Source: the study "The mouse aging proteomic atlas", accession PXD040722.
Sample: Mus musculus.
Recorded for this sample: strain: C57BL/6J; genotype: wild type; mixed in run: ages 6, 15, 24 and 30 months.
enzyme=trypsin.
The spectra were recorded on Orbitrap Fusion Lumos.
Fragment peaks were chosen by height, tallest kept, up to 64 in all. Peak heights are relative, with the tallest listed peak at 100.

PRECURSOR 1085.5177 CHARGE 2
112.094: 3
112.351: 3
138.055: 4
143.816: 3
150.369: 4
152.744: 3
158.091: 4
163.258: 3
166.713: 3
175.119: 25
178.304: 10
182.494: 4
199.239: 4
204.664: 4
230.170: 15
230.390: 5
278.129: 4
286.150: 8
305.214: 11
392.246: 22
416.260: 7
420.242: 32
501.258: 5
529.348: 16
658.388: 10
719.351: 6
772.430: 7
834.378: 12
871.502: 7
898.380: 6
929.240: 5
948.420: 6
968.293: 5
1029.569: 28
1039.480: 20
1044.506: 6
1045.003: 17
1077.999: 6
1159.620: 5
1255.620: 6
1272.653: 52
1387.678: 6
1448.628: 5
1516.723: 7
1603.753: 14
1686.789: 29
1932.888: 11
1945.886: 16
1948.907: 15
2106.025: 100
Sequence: [TMTpro]-DM[Oxidation]SEDNEGTVNELLQR
Match confidence: 99%
Other contenders: -
Elemental formula: C81[13C]7H145N23[15N]2O36S
Calculated mass: 2169.0180 Da
Explained intensity: 52%
Bond coverage: 12 of 15
Protein match: Dystrophin (Dmd, P11531)
Protein positions: 1817-1832
Precursor neutral mass: 2169.021 Da
Order not shown by the fragments: N6-E7, G8-T9, L14-Q15
Explained peaks:
y1	175.12
y3	416.26
y4	529.35
y5	658.39
y6	772.43
y7	871.50
y9	1029.57
y11	1272.65
y12	1387.68
y13	1516.72
y14	1603.75
b1	420.24
b5	898.38
y1-NH3	158.09
y2-NH3	286.15
y11-NH3	1255.62
y15-CH4SO	1686.79
b4-CH4SO	719.35
b5-CH4SO	834.38
b6-CH4SO	948.42
a1	392.25
intact tag	305.21